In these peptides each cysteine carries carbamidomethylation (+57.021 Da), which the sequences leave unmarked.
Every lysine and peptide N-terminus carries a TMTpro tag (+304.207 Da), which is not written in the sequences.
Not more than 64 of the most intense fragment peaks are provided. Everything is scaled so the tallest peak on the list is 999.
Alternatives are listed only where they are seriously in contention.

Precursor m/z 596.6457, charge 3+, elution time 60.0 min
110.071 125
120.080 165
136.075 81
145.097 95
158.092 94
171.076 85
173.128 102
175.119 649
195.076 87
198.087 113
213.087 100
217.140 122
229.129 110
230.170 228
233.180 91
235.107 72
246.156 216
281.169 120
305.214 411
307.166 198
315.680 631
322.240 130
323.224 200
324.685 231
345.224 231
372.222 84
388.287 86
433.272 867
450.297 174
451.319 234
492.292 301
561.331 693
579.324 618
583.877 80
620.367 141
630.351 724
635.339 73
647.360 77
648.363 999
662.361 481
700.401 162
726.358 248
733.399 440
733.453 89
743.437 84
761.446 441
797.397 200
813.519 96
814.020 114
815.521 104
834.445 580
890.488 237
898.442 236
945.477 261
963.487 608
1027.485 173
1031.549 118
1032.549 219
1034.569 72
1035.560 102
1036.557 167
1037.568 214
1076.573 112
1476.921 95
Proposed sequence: QQSLETAM[Oxidation]SFVAR
ID confidence: 99%
Chemical formula: C70[13C]7H127N19[15N]2O25S
Precursor error: -3.1 ppm
Share of listed intensity explained: 66%
Bonds covered: 12 of 12
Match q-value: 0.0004
Source protein: Collagen alpha-3(VI) chain (COL6A3, P12111)
Location: 2484-2496
Measured neutral mass: 1786.915 Da
Order taken from the database: none
Labelled peaks: immonium F (120.08), y1-NH3 (158.09), y1 (175.12), y2-NH3 (229.13), SF internal (235.11), y2 (246.16), cleaved tag (305.21), y3 (345.22), b1 (433.27), y4 (492.29), b2 (561.33), y5 (579.32), a3 (620.37), b3-H2O (630.35), b3 (648.36), y6-CH4SO (662.36), y6 (726.36), y7-CH4SO (733.40), a4 (733.45), b4-H2O (743.44), b4 (761.45), y7 (797.40), y8-CH4SO (834.45), b5 (890.49), y8 (898.44), y9-CH4SO (963.49), y9 (1027.49), y10-CH4SO (1076.57)

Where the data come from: This one is from Homo sapiens. The digest was prepared with trypsin. Instrument: Orbitrap Exploris 480; fragmentation: HCD.